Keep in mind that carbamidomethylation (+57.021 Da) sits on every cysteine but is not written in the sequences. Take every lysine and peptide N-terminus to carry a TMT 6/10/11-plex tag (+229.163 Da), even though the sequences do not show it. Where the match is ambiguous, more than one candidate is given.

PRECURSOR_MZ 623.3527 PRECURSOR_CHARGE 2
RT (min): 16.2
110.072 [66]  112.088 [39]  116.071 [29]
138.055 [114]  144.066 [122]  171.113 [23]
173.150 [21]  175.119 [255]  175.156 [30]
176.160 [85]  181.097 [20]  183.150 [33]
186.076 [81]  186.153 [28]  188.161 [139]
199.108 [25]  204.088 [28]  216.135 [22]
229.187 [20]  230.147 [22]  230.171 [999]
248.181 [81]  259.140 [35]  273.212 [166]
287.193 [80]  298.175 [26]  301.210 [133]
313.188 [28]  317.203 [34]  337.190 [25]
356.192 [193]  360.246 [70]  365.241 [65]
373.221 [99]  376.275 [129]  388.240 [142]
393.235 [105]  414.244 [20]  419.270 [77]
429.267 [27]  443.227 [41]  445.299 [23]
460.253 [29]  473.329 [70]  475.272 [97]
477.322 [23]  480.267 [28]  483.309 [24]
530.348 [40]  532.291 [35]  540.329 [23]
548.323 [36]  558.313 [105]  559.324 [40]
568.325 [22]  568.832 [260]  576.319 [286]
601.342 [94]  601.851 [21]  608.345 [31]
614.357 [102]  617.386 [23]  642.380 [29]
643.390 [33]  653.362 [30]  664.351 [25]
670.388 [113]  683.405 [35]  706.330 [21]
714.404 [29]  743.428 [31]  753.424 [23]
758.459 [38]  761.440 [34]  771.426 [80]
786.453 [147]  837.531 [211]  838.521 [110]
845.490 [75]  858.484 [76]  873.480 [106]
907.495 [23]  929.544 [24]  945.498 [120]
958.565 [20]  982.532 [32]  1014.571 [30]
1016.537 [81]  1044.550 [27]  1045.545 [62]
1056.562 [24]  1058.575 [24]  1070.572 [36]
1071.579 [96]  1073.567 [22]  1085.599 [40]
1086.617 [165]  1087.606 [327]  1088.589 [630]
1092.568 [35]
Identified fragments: y1 +R = 175.119, y3 +PT = 373.221, y4 +S = 460.253, y6 +PL = 670.388, y7 +T = 771.426, y8 +S = 858.484, y9 +S = 945.498, b1 +A = 301.210, b2 +S = 388.240, b3 +S = 475.272, b4 +T = 576.319, b6 +PL = 786.453, b7 +S = 873.480, b9 +PT = 1071.579, y2-NH3 = 259.140, y3-NH3 = 356.192, y4-NH3 = 443.227, y6-NH3 = 653.362, y7-H2O = 753.424, b4-H2O = 558.313, a1 = 273.212, a2 = 360.246, a4 = 548.323, a6 = 758.459, a7 = 845.490, precursor-H2O 2+ = 614.357, int PLS = 298.175, R-NH3 immonium = 112.088, tag ion = 230.171
Rank 1: ASSTPLSPTR (99%)
Modified residues: only the fixed ones | Monoisotopic mass: 1244.6928 Da | Precursor error: -1.5 ppm | Matched intensity: 46% | Protein: Prelamin-A/C (LMNA, P02545) | Neutral mass: 1244.691 Da | Termini: one end was not made by the enzyme | Order not fixed by the main ion series: P5-L6, P8-T9

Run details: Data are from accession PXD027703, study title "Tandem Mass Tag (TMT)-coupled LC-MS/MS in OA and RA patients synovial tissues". Biological source: Homo sapiens. Synovial tissue lysed in SDT buffer (SDS, Tris, DTT), trypsin digestion, TMT labelling, high pH reversed-phase fractionation into fractions, LC-MS/MS on Q Exactive. The sample: run type: fraction series; material: synovial tissue; mixed groups: rheumatoid arthritis pools and osteoarthritis pools; extract: high pH reversed-phase peptide fraction. The protein sample was treated with trypsin for digestion. These are HCD spectra acquired on Q Exactive.